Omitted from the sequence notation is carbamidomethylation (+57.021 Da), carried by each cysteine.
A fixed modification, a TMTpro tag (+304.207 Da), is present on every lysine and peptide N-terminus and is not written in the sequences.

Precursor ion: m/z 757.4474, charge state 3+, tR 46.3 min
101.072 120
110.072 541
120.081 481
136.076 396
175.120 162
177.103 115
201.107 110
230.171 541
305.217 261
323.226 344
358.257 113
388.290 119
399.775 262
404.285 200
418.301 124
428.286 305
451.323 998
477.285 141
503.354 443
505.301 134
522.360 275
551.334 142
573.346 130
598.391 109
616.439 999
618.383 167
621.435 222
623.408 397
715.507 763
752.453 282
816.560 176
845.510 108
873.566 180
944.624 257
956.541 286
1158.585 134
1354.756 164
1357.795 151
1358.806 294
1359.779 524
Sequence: VVLVTGANSGIALSPLLGER
Certainty: 0.90
Formula: C95[13C]7H177N25[15N]2O30 | Calculated mass: 2269.3330 Da | Mass error: -5.6 ppm | Bonds covered: 7 of 19 | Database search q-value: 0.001 | Protein match: Isoform 2 of WW domain-containing oxidoreductase (Wwox, Q91WL8-2) | Position in protein: 126-145 | Observed mass: 2269.320 Da | Order not fixed by the main ion series: G6-A7, N8-E19
Fragment assignments:
616.439	b3
715.507	b4
503.354	b2
305.217	tag ion
944.624	b7
404.285	b1
816.560	b5
175.120	y1

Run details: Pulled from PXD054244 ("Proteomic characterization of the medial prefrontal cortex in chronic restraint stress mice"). The specimen is from Mus musculus. The sample: material: medial prefrontal cortex. Proteolysis was carried out with trypsin. What were the spectra measured on? Orbitrap Fusion Lumos.